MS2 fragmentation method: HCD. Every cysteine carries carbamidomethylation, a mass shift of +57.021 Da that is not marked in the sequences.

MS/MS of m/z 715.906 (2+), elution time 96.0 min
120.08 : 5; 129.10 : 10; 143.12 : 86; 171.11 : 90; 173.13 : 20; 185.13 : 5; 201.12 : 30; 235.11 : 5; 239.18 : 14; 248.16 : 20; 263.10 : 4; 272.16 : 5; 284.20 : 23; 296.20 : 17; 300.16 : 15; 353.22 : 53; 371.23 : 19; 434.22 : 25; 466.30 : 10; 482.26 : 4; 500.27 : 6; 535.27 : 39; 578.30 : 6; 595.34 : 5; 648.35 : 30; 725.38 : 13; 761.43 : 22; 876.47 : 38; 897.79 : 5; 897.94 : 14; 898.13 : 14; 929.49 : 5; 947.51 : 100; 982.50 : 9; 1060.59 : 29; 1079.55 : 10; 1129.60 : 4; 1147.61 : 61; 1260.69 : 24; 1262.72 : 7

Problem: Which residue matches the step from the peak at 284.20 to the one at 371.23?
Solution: Measured gap 87.03 versus residue mass 87.03: a match to serine (S).

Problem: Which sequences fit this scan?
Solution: AVLSIADLLTGETK
Assignment confidence: firm

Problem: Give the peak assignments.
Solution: y1-H2O+ (129.10), a2+ (143.12), b2+ (171.11), internal LS-CO (173.13), internal IA (185.13), internal LS (201.12), y2+ (248.16), internal SIA (272.16), b3+ (284.20), internal IAD (300.16), b4-H2O+ (353.22), b4+ (371.23), y4+ (434.22), b5-H2O+ (466.30), y5+ (535.27), y6+ (648.35), y7+ (761.43), y8+ (876.47), y9-H2O+ (929.49), y9+ (947.51), y10+ (1060.59), y11-H2O+ (1129.60), y11+ (1147.61), y12+ (1260.69)